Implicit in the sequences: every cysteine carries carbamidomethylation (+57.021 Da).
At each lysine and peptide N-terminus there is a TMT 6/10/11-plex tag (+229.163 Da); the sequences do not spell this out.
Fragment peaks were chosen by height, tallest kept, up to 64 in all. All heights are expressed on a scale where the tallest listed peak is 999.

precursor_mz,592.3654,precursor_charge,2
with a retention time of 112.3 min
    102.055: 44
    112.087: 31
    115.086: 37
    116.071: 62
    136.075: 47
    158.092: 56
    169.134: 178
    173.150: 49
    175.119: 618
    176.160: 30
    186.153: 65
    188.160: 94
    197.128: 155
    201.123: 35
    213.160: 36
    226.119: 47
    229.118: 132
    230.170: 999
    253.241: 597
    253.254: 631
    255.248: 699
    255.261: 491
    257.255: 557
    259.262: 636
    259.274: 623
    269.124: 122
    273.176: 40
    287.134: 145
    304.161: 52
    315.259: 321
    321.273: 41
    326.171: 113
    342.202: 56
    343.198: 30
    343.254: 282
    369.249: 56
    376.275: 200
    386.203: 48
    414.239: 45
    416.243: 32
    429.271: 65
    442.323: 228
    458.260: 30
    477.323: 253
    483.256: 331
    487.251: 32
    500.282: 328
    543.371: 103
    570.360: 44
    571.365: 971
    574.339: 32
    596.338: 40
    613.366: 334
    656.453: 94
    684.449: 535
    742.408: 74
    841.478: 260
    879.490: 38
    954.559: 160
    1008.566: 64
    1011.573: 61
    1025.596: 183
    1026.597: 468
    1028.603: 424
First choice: IVEIPVER
ID confidence: very high
Modified residues: only the fixed ones; Precursor mass error: -1.1 ppm; Intensity explained: 44%; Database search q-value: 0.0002; Measured neutral mass: 1182.716 Da; Stretches of unproven order: P5-V6
Peak annotations:
175.12	y1
304.16	y2
500.28	y4
613.37	y5
742.41	y6
841.48	y7
343.25	b1
442.32	b2
571.37	b3
684.45	b4
158.09	y1-NH3
287.13	y2-NH3
386.20	y3-NH3
483.26	y4-NH3
596.34	y5-NH3
315.26	a1
543.37	a3
656.45	a4
326.17	internal PVE
342.20	internal VEI
102.06	Imm-E
112.09	Imm-R-NH3
230.17	whole tag

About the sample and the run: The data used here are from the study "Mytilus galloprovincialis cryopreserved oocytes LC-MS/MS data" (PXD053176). Organism: Mytilus galloprovincialis. Sample conditions: material: oocytes; multiplexed conditions: seawater control, DMSO 1.5 M, ethylene glycol 1.5 M, each cryoprotectant with flash freezing or monitored slow freezing; fraction: 3. Proteins were digested with trypsin. Spectrometer: LTQ Orbitrap Elite.